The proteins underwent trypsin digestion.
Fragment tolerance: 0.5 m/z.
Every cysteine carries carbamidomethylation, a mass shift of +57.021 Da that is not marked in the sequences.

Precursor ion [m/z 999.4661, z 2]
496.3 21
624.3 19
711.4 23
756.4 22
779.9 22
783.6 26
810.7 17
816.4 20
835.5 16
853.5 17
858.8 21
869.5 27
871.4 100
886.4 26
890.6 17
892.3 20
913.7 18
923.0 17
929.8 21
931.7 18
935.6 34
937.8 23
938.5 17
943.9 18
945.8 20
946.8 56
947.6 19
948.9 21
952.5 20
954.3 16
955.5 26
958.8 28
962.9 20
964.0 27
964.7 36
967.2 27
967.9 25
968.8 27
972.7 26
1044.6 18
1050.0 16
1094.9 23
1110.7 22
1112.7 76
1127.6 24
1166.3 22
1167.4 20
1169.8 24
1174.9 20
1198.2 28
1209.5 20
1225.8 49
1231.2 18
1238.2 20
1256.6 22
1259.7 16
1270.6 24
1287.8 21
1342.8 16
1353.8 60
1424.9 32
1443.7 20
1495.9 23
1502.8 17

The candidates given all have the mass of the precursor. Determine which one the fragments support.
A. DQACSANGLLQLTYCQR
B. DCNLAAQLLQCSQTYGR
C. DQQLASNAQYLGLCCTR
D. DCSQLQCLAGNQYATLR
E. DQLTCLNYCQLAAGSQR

B
Matched b and y ions by option: 1 for A, 13 for B, 0 for C, 1 for D and 0 for E.

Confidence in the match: confident
Fragment annotation:
* 496.3 = y4
* 711.4 = y6
* 853.5 = y7-H2O
* 869.5 = b8-NH3
* 871.4 = y7
* 886.4 = b8
* 1110.7 = b10-NH3
* 1112.7 = y9
* 1127.6 = b10
* 1225.8 = y10
* 1287.8 = b11
* 1353.8 = y11
* 1424.9 = y12
* 1495.9 = y13
* 1502.8 = b13